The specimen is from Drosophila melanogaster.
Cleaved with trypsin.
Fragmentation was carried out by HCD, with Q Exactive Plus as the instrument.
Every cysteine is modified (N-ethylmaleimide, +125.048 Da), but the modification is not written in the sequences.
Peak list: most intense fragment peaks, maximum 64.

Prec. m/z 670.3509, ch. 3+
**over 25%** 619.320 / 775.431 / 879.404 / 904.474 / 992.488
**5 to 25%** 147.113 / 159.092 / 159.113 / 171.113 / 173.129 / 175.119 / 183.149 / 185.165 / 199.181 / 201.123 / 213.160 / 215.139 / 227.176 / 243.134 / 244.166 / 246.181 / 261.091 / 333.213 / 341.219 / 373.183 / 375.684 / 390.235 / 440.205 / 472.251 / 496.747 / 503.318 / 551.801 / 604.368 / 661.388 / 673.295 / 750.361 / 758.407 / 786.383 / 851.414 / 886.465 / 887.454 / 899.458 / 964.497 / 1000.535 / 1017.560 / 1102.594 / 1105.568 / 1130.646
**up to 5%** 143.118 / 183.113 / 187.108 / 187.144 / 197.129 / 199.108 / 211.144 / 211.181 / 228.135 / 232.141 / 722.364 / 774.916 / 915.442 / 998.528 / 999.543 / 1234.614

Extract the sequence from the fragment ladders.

The 3+ precursor ion, m/z 670.3509, has neutral mass 2008.031 Da.

y ladder (C-terminus first), start = water + proton (19.018):
y1 147.113: +128.095 = K
y2 246.181: +99.068 = V
y3 333.213: +87.032 = S
y4 390.235: +57.022 = G
y5 503.318: +113.083 = L/I
y6 604.368: +101.050 = T
y7 661.388: +57.020 = G
y8 775.431: +114.043 = N
y9 904.474: +129.043 = E
y10 1017.560: +113.086 = L/I
y11 1130.646: +113.086 = L/I
Final y -> MH+: 878.39 = a stretch that the mass alone does not identify

From a start of one proton (1.007), the b ions read from the N-terminal end:
b? 373.183: +372.176 = tentatively W + W
b? 472.251: +99.068 = V
b? 619.320: +147.069 = F
b? 750.361: +131.041 = M
b? 879.404: +129.043 = E
b? 992.488: +113.084 = L/I
b? 1105.568: +113.080 = L/I
b? 1234.614: +129.046 = E

What the steps support is [372.176]VFMELLENGTLGSVK; they leave the rest open. L stands for leucine or isoleucine, which have the same mass.

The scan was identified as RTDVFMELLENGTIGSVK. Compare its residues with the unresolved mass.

RTD accounts for the 372.176 gap (calc. 372.176).
The whole peptide comes to 2008.030 Da, against 2008.031 measured.

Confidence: 0.99
Assigned peaks: 143.118 is IG-CO internal, 147.113 is y1, 171.113 is IG internal, 187.108 is y4-NH3 2+, 187.144 is TI-CO internal, 197.129 is TI-H2O internal, 199.181 is LL-CO internal, 215.139 is TI internal, 227.176 is LL internal, 243.134 is EL internal, 246.181 is y2, 261.091 is ME internal, 333.213 is y3, 373.183 is b3, 375.684 is b6 2+, 390.235 is y4, 440.205 is b7 2+, 472.251 is b4, 496.747 is b8 2+, 503.318 is y5, 604.368 is y6, 619.320 is b5, 661.388 is y7, 722.364 is a6, 750.361 is b6, 758.407 is y8-NH3, 775.431 is y8, 851.414 is a7, 879.404 is b7, 886.465 is y9-H2O, 887.454 is y9-NH3, 904.474 is y9, 964.497 is a8, 992.488 is b8, 999.543 is y10-H2O, 1000.535 is y10-NH3, 1017.560 is y10, 1105.568 is b9, 1130.646 is y11, 1234.614 is b10